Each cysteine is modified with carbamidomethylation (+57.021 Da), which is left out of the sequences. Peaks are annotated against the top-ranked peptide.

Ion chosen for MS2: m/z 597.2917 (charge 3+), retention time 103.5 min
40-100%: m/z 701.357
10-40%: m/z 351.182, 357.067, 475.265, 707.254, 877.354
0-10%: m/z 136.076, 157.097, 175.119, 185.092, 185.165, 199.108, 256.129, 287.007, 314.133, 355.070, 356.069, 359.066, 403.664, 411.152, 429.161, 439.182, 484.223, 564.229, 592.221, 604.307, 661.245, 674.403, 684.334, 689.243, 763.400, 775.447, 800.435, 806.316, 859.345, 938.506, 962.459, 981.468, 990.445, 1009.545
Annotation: 175.119 y1 +R, 475.265 y4 +SNV, 604.307 y5 +E, 701.357 y6 +P, 351.182 y6^2, 800.435 y7 +V, 314.133 b3 +PDT, 429.161 b4 +D, 592.221 b5 +Y, 707.254 b6 +D, 806.316 b7 +V, 877.354 b8 +A, 990.445 b9 +L, 684.334 y6-17, 411.152 b4-18, 689.243 b6-18, 859.345 b8-18, 185.092 a2, 564.229 a5, 136.076 imm(Y)
Call: PDTDYDVALVPESNVR 99%
Monoisotopic mass: 1788.8530 Da
Error: +0.1 ppm
Explained intensity: 75%
Cleavages seen: 11 of 15
Organism: Homo sapiens
Residues the ladder does not order: P1-T3, S13-V15
Likely interfering peptide: SPAYTLVWTR, charge 2, m/z 597.32; its peaks: 256.129 b3, 674.403 y5, 775.447 y6, 938.506 y7, 1009.545 y8

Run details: Organism of origin: Homo sapiens. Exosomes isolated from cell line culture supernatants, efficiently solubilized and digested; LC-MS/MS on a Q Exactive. Sample conditions: strain: OVCAR433; material: exosomes from cell culture; health: epithelial ovarian cancer; method: Q Exactive LC-MS/MS. Fragmentation: HCD.